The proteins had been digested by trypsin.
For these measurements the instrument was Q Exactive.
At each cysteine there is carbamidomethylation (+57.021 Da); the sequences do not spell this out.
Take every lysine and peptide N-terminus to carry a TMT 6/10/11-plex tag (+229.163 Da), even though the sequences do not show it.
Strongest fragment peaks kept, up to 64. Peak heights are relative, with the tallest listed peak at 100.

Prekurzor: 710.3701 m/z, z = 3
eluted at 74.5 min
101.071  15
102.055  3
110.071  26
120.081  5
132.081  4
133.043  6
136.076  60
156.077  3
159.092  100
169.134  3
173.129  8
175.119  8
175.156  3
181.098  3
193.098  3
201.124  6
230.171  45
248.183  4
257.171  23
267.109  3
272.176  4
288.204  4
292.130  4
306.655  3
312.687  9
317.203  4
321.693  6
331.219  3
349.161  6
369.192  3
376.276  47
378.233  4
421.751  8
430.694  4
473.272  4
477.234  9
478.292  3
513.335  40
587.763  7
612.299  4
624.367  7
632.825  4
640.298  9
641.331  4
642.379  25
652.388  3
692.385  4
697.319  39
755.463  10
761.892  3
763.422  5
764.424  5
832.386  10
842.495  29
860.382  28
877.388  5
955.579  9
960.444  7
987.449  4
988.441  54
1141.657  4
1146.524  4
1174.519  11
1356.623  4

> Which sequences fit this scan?
SCYGYQWLSIEHK
Confidence in the match: high

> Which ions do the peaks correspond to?
159.092 [W immonium], 136.076 [Y immonium], 988.441 [b6], 376.276 [y1], 230.171 [tag ion], 513.335 [y2], 697.319 [b4], 842.495 [y5], 860.382 [b5], 110.071 [H immonium], 642.379 [y3], 257.171 [y2²⁺], 101.071 [Q immonium], 1174.519 [b7], 832.386 [a5], 755.463 [y4], 312.687 [y3-H2O²⁺], 477.234 [b2], 955.579 [y6], 640.298 [b3], 173.129 [LS-CO internal], 421.751 [y5²⁺], 624.367 [y3-H2O], 960.444 [a6], 201.124 [LS internal], 133.043 [C(cam) immonium], 321.693 [y3²⁺], 317.203 [b1], 292.130 [YQ internal], 1146.524 [a7], 378.233 [y4²⁺], 1356.623 [b9-H2O], 1141.657 [y7], 612.299 [a3], 267.109 [EH internal], 102.055 [E immonium], 478.292 [y6²⁺]